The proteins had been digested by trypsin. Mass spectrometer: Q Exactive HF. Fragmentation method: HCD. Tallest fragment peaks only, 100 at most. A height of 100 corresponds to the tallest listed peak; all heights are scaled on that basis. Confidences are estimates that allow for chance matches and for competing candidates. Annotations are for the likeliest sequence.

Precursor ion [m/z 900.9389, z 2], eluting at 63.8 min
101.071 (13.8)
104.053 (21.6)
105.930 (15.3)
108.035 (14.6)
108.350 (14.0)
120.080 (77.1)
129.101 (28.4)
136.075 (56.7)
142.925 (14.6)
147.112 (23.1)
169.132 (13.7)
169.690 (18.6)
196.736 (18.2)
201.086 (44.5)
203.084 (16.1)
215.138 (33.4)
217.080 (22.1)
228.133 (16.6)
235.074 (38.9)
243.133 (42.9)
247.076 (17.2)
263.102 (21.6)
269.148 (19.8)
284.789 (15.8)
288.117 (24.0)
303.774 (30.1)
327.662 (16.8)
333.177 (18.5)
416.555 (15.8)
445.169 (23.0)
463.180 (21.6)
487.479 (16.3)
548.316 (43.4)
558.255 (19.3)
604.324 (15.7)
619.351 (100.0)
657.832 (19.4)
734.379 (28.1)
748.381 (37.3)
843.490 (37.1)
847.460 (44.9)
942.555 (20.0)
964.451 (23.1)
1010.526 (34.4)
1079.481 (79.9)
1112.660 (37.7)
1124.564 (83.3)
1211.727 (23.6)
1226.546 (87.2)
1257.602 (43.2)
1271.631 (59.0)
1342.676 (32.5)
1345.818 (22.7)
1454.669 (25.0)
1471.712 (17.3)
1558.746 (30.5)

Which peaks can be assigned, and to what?
548.316 is y4, 619.351 is y5 +A, 734.379 is y6 +D, 847.460 is y7 +L, 1010.526 is y8 +Y, 1124.564 is y9 +N, 1271.631 is y10 +F, 1342.676 is y11 +A, 1471.712 is y12 +E, 1558.746 is y13 +S, 243.133 is b2 +IE, 1454.669 is y12-NH3, 215.138 is a2, 201.086 is internal EA, 217.080 is internal ES, 288.117 is internal SEA, 120.080 is immonium F, 136.075 is immonium Y

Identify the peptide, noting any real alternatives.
{"IESEAFNYLDAPIYR": "confident, 99%"}

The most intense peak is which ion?
m/z 619.351 is labelled y5, which refers to the last 5 residues (APIYR), charge 1+.

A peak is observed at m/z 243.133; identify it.
The m/z 243.133 peak is b2, meaning the first 2 residues (IE), charge 1+.